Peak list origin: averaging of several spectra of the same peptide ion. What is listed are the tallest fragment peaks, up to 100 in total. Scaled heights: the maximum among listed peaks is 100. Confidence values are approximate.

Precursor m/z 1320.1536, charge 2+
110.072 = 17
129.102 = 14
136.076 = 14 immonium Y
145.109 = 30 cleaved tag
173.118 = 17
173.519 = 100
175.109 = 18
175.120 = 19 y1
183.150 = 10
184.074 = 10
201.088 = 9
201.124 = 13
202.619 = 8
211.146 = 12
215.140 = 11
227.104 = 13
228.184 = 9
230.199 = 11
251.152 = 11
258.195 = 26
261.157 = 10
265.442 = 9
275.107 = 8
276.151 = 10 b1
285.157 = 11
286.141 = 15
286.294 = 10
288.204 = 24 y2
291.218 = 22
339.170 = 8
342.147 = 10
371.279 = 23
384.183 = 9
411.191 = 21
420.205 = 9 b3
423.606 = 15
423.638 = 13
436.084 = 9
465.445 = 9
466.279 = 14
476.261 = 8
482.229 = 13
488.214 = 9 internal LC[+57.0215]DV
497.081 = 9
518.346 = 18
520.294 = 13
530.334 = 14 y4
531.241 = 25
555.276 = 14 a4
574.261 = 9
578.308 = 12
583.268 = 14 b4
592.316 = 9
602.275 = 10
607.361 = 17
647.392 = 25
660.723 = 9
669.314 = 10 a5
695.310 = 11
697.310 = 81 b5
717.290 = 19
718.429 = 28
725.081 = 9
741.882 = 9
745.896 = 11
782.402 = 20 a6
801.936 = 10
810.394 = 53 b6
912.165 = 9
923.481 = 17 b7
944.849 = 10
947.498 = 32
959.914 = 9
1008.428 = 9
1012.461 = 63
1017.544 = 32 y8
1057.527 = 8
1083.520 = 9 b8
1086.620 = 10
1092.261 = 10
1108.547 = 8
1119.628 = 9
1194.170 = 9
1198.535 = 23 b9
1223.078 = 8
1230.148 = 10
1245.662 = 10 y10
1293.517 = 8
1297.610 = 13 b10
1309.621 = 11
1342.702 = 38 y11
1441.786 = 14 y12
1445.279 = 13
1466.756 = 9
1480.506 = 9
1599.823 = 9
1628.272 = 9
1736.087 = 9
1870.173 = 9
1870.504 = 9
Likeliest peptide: [+144.1021]-MGSYNILC[+57.0215]DVPLDMNEILEIR
Assignment confidence: 99%
PTMs: an iTRAQ 4-plex tag on the N-terminus and carbamidomethylation on C8
Elemental formula: C111[13C]3H187N28[15N]O36S3
Calculated mass: 2638.2927 Da
Share of listed intensity explained: 30%
Backbone bonds with an ion: 14 of 20
Order taken from the database: G2-S3, L12-D13, M14-I17, L18-E19

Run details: Source species: Plasmodium falciparum. Precursors were fragmented using HCD.